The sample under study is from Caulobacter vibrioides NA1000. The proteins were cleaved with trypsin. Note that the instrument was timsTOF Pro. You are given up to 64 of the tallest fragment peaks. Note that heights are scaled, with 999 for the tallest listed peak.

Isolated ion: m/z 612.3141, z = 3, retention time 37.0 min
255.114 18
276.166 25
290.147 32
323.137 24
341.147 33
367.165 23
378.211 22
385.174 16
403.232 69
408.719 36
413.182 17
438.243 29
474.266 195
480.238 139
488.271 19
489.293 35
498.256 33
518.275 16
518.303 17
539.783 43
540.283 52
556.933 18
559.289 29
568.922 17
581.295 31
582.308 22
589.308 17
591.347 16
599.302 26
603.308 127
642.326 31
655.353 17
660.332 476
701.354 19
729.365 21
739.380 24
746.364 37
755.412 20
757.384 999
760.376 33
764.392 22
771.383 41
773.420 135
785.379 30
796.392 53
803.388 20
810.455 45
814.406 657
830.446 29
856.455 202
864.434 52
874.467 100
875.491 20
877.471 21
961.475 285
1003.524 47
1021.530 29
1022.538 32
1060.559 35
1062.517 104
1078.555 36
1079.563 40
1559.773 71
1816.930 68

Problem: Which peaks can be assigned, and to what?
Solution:
- 290.147: y2 +DR
- 403.232: y3 +L
- 474.266: y4 +A
- 603.308: y5 +E
- 757.384: y7 +PG
- 814.406: y8 +G
- 961.475: y9 +F
- 1062.517: y10 +T
- 1559.773: y15
- 276.166: b2 +FK
- 559.289: b5 +PDA
- 660.332: b6 +T
- 773.420: b7 +L
- 874.467: b8 +T
- 1021.530: b9 +F
- 1078.555: b10 +G
- 539.783: b10^2
- 739.380: y7-H2O
- 796.392: y8-H2O
- 771.383: y15-H2O^2
- 642.326: b6-H2O
- 755.412: b7-H2O
- 378.211: b7-H2O^2
- 856.455: b8-H2O
- 1003.524: b9-H2O
- 1060.559: b10-H2O
- 764.392: b15-H2O^2
- 341.147: int(GPGE)
- 385.174: int(PDAT)
- 498.256: int(PDATL)
- 599.302: int(PDATLT)
- 540.283: b10^2 isotope
- 1022.538: b9 isotope
- 1079.563: b10 isotope

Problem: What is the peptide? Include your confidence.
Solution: FKPDATLTFGPGEALDR
Conf.: 0.99

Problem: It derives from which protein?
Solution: L-lysine 6-oxidase (CCNA_00591, A0A0H3C436), residues 456 to 472.

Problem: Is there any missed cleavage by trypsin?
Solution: It has none.

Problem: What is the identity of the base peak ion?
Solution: Assignment for m/z 757.384: y7, i.e. the last 7 residues (PGEALDR), charge 1+.

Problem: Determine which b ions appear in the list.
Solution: b2, b5, b6, b7, b8, b9 and b10.